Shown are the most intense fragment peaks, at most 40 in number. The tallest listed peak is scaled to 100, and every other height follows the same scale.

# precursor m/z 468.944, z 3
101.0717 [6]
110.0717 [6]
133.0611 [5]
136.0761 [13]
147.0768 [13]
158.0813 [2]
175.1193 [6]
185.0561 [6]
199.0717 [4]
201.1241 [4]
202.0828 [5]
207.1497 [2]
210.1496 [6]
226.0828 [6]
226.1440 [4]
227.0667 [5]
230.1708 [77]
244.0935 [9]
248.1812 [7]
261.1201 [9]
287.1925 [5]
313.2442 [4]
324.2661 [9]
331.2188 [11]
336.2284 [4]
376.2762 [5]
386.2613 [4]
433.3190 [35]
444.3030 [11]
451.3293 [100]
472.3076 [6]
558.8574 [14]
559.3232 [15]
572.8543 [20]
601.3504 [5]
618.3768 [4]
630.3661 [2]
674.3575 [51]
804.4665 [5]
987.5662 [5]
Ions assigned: 147.0768: y1 +Q; 261.1201: y2 +N; 618.3768: y3 +K(tmt); 331.2188: b1 +(tmt)-T; 444.3030: b2 +I; 674.3575: b4 +DD; 572.8543: b6++ +LK(tmt); 244.0935: y2-NH3; 601.3504: y3-NH3; 101.0717: imm Q; 230.1708: tag ion
Peptide candidates:
1. (tmt)-TIDDLK(tmt)NQ (prob. 99%)
Monoisotopic mass: 1403.8026 Da
From protein: Keratin, type I cytoskeletal 10 (KRT10, P13645)
Position in protein: 202-209
Observed mass: 1403.810 Da
Termini: one end was not made by the enzyme

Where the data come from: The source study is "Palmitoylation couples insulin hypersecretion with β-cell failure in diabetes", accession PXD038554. The sample derives from Mus musculus. Conditions of this sample: material: pancreatic islets; extract: acyl-RAC palmitoylated protein enrichment. For digestion, trypsin was used. Acquisition was done on Q Exactive HF.